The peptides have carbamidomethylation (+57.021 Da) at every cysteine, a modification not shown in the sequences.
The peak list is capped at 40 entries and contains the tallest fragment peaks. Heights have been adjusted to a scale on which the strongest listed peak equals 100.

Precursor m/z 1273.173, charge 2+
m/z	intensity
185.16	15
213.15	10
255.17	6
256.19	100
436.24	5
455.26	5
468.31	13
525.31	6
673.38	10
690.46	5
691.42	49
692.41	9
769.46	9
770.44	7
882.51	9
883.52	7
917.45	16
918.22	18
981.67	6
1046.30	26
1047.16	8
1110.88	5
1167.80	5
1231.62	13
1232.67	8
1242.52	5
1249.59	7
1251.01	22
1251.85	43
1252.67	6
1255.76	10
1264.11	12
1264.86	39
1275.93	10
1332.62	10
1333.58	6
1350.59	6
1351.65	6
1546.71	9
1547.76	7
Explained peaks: y2 at 256.19; y4 at 468.31; y6 at 691.42; y12 at 1249.59; y13 at 1350.59; y18++ at 917.45; y21++ at 1046.30; y22++ at 1110.88; b2 at 213.15; b4 at 455.26; b8 at 769.46; b9 at 882.51; b10 at 981.67; y6-H2O at 673.38; y12-H2O at 1231.62; y13-H2O at 1332.62; y15-H2O at 1546.71; a12 at 1167.80; y1 or a2 at 185.16; p-H2O++ at 1264.11; y6 iso1 at 692.41; y12-H2O iso1 at 1232.67; y13 iso1 at 1351.65
Putative peptide: VLLEAGEGLVTITPTTGSDGR[+10.0083]PDAR[+10.0083]
Posterior probability: 99%
Other contenders: none
Modifications: a heavy SILAC label on R21 and a heavy SILAC label on R25 | Chemical formula: C95[13C]12H181N23[15N]8O39 | Monoisotopic mass: 2544.3298 Da | Cleavages seen: 12 of 24 | Stretches of unproven order: V1-L2, A5-E7, T11-I12, P14-D19, G20-R21, P22-D23, A24-R25

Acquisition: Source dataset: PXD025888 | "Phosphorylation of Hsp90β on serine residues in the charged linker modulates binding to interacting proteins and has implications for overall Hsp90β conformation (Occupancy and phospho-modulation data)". Source organism: Homo sapiens. MS/MS acquired on Orbitrap Fusion. Fragment masses are of low resolution, good to about 0.5 m/z.